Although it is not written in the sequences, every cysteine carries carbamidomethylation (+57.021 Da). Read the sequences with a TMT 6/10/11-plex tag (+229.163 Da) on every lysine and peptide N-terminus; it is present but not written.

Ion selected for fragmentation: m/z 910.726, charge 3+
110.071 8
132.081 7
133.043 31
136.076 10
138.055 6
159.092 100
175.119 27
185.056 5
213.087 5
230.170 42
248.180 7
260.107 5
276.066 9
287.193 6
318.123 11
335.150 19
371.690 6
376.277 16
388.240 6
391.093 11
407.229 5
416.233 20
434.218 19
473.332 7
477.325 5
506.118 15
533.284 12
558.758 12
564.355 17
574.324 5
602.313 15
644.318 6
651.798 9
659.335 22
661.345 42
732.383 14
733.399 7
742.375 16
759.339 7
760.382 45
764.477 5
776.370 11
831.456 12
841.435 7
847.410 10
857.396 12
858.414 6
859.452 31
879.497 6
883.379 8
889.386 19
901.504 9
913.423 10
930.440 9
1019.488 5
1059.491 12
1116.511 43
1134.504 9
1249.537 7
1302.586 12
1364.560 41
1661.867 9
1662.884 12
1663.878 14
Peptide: GEWGTVCDDDWGEM[Oxidation]ADQVVCR 0.90
Theoretical neutral mass: 2729.1359 Da; Organism: Canis lupus
Assignments:
133.043 C(cam) immonium
159.092 W immonium
175.119 y(1)
230.170 tag ion
260.107 internal-VC
276.066 internal-CD
287.193 b(1)
318.123 y(2)-NH3
335.150 y(2)
388.240 a(2)
391.093 internal-CDD
416.233 b(2)
434.218 y(3)
506.118 internal-CDDD
533.284 y(4)
574.324 a(3)
602.313 b(3)
644.318 y(5)-NH3
659.335 b(4)
661.345 y(5)
732.383 a(5)
742.375 b(5)-H2O
759.339 y(6)-NH3
760.382 b(5)
776.370 y(6)
831.456 a(6)
841.435 b(6)-H2O
847.410 y(7)
859.452 b(6)
889.386 p-CH4SO 3+
930.440 y(8)-CH4SO
1019.488 b(7)
1059.491 y(9)-CH4SO
1116.511 y(10)-CH4SO
1134.504 b(8)
1249.537 b(9)
1302.586 y(11)-CH4SO
1364.560 b(10)

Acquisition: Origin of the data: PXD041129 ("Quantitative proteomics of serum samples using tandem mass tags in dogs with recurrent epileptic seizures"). Biological source: Canis lupus. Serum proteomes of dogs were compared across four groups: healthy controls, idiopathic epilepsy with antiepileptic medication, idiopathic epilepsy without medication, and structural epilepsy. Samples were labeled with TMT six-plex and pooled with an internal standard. Digestion protease: trypsin. Tandem mass spectra were obtained on Q Exactive.